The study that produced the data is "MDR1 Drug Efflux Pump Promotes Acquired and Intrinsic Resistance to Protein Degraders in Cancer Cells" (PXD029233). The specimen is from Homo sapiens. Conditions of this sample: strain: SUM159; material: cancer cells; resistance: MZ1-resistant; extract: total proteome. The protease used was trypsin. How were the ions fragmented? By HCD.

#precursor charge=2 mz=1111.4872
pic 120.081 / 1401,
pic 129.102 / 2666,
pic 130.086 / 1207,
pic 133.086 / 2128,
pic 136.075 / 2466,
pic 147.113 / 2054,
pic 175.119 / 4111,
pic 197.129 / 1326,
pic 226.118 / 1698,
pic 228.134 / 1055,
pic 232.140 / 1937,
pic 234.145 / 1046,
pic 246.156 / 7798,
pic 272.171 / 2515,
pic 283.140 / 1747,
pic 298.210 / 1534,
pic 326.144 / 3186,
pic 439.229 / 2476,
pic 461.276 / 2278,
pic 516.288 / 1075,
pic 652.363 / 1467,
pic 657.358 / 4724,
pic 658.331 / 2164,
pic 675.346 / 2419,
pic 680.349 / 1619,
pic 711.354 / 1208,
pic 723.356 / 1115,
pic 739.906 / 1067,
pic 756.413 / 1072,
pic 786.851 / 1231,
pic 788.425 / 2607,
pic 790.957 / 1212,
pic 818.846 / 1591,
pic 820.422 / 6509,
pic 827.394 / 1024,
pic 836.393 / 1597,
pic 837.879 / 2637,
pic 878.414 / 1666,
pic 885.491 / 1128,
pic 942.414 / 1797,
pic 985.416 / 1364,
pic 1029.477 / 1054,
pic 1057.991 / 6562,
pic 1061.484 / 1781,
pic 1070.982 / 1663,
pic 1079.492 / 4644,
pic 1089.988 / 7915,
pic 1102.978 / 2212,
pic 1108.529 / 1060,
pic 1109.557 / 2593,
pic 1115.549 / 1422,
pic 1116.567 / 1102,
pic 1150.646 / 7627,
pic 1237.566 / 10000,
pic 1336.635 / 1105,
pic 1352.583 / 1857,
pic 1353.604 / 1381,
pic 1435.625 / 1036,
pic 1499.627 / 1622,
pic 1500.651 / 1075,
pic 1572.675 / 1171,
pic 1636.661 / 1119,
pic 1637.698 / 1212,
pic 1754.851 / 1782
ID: [Carbamyl]-GPQLFHM[Oxidation]DPSGTFVQC[Carbamidomethyl]DAR
Confidence: 75%
Competing matches: other [25%]
Neutral mass: 2220.960 Da
Fragment annotation:
- 1237.57: y11
- 246.16: y2
- 1079.49: precursor-CH4SO 2+
- 175.12: y1
- 326.14: b3
- 439.23: b4
- 1102.98: precursor-NH3 2+
- 1352.58: y12
- 1061.48: y18 2+
- 1499.63: y13
- 818.85: y14 2+
- 120.08: immonium F
- 985.42: b8
- 786.85: y14-CH4SO 2+
- 1572.68: y14-CH4SO
- 1636.66: y14
- 723.36: b6
- 1029.48: y18-CH4SO 2+
- 1435.63: y13-CH4SO